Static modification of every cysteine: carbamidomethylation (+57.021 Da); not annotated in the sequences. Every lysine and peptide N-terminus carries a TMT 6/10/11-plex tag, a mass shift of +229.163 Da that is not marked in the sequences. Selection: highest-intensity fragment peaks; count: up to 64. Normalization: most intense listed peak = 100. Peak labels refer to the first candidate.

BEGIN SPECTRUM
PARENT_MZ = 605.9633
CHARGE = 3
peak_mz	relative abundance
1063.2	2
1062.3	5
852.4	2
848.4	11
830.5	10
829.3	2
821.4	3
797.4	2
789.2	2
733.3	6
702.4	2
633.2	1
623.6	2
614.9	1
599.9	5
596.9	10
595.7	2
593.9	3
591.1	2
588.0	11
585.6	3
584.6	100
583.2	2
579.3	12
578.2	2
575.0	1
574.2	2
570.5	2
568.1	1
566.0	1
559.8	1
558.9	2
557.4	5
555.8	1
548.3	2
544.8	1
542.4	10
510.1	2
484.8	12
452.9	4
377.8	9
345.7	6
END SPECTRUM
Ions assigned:
y7(2+): 484.8
b6: 848.4
y8(2+): 542.4
y5(2+): 377.8
b5: 733.3
b8: 1062.3
b12(2+): 821.4
b8 iso1: 1063.2
Suggested sequence: AESTDDVDYIM(ox)RR (very strong)
Modifications: oxidation on M11 | Precursor error: +0.5 ppm | Cleavages seen: 4 of 12 | Protein match: Carbamoyl phosphate synthase arginine-specific large chain (CPA2, P03965)

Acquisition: Species sampled: Saccharomyces cerevisiae. Sample details: run type: fraction series; method: TMT 2-plex, multinotch SPS-MS3, Orbitrap Fusion; fraction: fraction 7. Fragment masses are of low resolution, good to about 0.5 m/z.